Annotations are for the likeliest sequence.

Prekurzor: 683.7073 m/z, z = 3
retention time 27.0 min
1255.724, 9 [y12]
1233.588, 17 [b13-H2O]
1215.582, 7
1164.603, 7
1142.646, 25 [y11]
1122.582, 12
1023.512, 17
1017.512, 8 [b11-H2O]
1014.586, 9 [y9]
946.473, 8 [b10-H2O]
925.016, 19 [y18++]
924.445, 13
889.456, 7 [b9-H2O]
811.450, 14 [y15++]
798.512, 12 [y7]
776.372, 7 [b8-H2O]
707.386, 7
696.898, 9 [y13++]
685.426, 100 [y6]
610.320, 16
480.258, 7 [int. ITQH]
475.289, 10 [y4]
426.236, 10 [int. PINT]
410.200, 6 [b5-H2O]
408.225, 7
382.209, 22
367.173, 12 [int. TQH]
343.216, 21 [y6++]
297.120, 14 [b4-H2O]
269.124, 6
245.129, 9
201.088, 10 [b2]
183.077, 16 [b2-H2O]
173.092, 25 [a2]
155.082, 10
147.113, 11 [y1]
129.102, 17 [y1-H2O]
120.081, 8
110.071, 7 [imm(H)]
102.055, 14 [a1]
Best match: EAGGITQHIGASEIPINTIK
How sure: very high
Modified residues: none
Formula: C89H149N25O30
Calculated monoisotopic mass: 2048.0902 Da
Precursor error: +4.8 ppm
Explained intensity: 75%
Bonds covered: 10 of 19
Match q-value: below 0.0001
Protein: Probable translation initiation factor IF-2 (infB, Q6M0I6)
Residues: 34-53
Species: Methanococcus maripaludis
Precursor neutral mass: 2048.100 Da

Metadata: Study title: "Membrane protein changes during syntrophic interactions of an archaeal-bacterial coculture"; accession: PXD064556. Species in the dataset: Nitratidesulfovibrio vulgaris str. Hildenborough and Methanococcus maripaludis S2. The sample: treatment: monoculture; material: whole cells; medium: CCMA medium, anaerobic, 37 °C; time: stationary phase. The protease used was trypsin. Precursors were fragmented using HCD; instrument: Orbitrap Exploris 480.